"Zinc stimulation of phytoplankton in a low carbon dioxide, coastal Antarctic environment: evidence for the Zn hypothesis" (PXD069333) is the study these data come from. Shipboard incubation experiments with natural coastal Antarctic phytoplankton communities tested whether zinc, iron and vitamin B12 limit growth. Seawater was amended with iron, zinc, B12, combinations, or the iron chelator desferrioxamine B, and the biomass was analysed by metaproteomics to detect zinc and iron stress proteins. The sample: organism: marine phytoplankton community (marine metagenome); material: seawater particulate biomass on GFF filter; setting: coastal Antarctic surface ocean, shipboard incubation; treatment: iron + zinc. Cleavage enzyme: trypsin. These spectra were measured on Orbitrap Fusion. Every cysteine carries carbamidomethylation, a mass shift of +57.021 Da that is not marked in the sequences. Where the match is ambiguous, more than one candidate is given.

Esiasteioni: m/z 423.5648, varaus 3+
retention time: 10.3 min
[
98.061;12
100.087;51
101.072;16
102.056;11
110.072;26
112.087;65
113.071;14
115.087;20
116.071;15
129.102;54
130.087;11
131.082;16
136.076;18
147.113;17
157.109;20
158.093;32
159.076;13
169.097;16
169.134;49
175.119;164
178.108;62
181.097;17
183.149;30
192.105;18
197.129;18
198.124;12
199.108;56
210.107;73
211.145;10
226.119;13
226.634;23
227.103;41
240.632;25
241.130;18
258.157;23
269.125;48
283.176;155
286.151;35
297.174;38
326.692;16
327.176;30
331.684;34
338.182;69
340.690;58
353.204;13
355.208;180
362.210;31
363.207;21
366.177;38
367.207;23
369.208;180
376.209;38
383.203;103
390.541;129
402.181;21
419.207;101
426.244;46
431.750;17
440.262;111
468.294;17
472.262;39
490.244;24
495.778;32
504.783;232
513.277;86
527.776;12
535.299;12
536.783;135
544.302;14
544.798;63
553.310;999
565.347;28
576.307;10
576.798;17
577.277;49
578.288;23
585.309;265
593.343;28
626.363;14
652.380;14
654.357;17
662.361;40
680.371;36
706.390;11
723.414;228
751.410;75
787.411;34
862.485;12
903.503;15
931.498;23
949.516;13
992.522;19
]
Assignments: 175.119 y1, 419.207 y3, 210.107 y3(2+), 490.244 y4, 577.277 y5, 787.411 y7, 472.262 y8(2+), 536.783 y9(2+), 585.309 y10(2+), 390.541 y10(3+), 197.129 b2, 157.109 y1-H2O, 158.093 y1-NH3, 258.157 y2-CH4SO, 355.208 y3-CH4SO, 402.181 y3-NH3, 178.108 y3-CH4SO(2+), 426.244 y4-CH4SO, 513.277 y5-CH4SO, 626.363 y6-CH4SO, 723.414 y7-CH4SO, 440.262 y8-CH4SO(2+), 504.783 y9-CH4SO(2+), 527.776 y9-H2O(2+), 553.310 y10-CH4SO(2+), 576.307 y10-H2O(2+), 576.798 y10-NH3(2+), 169.134 a2, 102.056 E immonium, 112.087 R-NH3 immonium
Peptide: VPERPISAPM(+15.99)R 99%
Precursor error: +1.5 ppm
Share of listed intensity explained: 62%
Cleavages seen: 8 of 10
Order taken from the database: P5-I6, P9-M10